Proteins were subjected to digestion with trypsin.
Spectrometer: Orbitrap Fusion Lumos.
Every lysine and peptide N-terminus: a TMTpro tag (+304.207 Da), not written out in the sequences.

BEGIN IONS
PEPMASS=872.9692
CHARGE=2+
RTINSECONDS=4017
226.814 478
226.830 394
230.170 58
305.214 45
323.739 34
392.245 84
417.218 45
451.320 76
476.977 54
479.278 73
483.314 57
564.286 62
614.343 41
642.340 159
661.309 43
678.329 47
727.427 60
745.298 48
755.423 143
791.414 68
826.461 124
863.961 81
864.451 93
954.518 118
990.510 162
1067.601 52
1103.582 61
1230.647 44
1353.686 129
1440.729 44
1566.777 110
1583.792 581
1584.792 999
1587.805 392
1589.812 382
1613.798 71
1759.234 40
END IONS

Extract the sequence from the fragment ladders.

Since the precursor at m/z 872.9692 has charge 2+, its neutral mass is 1743.924 Da.

y series read C-terminus first; origin at water plus a proton (19.018):
y? 417.218: +398.200 = a gap, not read here
y? 564.286: +147.068 = F
y? 678.329: +114.043 = N
y? 791.414: +113.085 = L/I
y? 990.510: +199.096 = possibly A + Q (order not shown)
y? 1103.582: +113.072 = L/I
y? 1353.686: +250.104 = possibly S + Y (order not shown)
From the last y ion to the whole peptide (MH+): 391.25 = S with the terminal +304.21

b ions in order from the N-terminus, measured from a proton (1.007):
b1 392.245: +391.238 = S with the terminal +304.21
b2 479.278: +87.033 = S
b3 642.340: +163.062 = Y
b4 755.423: +113.083 = L/I
b5 826.461: +71.038 = A
b6 954.518: +128.057 = Q
b7 1067.601: +113.083 = L/I

Combined: SSYLAQLNF(398.200 Da). These steps give only the mass of each gap. L stands for leucine or isoleucine, which have the same mass.

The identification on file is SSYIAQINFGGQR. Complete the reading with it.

- GGQR: calculated 398.203, observed 398.200
The whole peptide comes to 1743.923 Da, against 1743.924 measured.

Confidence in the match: firm
Fragment annotation:
ion	m/z
y4	417.22
y5	564.29
y6	678.33
y7	791.41
y9	990.51
y10	1103.58
y12	1353.69
b1	392.25
b2	479.28
b3	642.34
b4	755.42
b5	826.46
b6	954.52
b7	1067.60
y6-NH3	661.31
a3	614.34
a4	727.43
precursor-H2O²⁺	863.96
precursor-NH3²⁺	864.45
tag ion	305.21